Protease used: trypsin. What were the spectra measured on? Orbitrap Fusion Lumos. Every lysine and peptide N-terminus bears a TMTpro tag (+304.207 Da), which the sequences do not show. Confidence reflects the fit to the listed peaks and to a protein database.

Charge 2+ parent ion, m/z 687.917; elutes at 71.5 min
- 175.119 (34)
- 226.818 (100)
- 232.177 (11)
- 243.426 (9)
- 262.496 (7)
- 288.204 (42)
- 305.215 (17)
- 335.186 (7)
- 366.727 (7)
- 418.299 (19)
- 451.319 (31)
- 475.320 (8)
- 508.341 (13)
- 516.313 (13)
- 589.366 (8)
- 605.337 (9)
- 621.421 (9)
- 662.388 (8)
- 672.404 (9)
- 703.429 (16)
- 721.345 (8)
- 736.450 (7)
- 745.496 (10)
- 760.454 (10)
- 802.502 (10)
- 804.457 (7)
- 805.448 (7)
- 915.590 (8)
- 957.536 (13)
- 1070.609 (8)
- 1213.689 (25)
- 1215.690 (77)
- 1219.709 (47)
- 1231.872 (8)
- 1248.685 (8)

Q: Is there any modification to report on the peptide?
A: No, there is none to report.

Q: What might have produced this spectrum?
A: LGVEVIAVDR
Est. probability: 0.99

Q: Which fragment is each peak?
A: [(175.119, "y_1"), (305.215, "intact tag"), (418.299, "b_1"), (475.320, "b_2"), (672.404, "y_6"), (703.429, "b_4"), (802.502, "b_5"), (915.590, "b_6"), (957.536, "y_9")]

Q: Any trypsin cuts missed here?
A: The peptide contains none.

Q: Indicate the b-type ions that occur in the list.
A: b1, b2, b4, b5 and b6.

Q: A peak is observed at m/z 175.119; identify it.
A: m/z 175.119: y_1, the last residue (R), charge 1+.

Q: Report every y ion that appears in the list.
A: y1, y6 and y9.